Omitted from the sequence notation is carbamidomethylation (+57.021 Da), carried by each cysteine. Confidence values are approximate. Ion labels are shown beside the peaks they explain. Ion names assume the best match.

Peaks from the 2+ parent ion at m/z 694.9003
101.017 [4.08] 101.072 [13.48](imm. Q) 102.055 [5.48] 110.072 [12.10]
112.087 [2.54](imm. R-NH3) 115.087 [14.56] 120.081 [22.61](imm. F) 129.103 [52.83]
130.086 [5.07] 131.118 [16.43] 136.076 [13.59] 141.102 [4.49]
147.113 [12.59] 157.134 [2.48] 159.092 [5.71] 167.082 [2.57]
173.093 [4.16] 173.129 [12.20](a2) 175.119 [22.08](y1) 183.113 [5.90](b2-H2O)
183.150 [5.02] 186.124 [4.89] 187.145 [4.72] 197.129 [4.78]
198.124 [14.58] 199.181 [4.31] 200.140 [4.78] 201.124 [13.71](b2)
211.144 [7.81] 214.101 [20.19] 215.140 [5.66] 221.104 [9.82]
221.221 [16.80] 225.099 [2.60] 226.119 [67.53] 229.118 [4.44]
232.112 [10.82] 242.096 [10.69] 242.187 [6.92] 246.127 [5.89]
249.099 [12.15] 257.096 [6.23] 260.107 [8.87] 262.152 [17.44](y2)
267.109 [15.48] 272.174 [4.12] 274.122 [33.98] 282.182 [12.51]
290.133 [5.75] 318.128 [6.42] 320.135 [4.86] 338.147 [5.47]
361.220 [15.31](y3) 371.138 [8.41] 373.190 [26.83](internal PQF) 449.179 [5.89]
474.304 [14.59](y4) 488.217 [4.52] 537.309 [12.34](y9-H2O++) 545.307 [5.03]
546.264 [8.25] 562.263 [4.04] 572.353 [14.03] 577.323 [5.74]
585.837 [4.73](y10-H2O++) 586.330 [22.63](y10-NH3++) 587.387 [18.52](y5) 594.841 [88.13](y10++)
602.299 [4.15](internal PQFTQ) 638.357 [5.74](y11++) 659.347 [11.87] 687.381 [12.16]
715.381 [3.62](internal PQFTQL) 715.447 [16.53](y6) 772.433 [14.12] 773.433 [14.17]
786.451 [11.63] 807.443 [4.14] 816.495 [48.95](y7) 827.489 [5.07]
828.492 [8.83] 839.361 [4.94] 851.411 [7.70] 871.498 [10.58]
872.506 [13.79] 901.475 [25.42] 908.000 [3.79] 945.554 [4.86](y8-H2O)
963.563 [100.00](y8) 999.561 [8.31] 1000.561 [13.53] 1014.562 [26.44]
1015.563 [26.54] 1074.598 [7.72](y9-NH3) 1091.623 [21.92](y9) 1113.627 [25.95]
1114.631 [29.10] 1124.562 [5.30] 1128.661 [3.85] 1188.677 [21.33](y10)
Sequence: LSPQFTQLLVSR (0.99)
Modified residues: none
Explained intensity: 40%
Cleavages seen: 11 of 11
Neutral mass: 1387.786 Da
Probable second peptide in the scan: EHAELEELKQVLLQNER (3+), giving b2 267.109, b3 338.147, y4 546.264, y5 659.347, y6 772.433, y7 871.498, y8 999.561

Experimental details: Derived from Homo sapiens. Conditions of this sample: material: bladder tissue; method: LC-MS/MS, Q Exactive HF. Fragmentation type: HCD.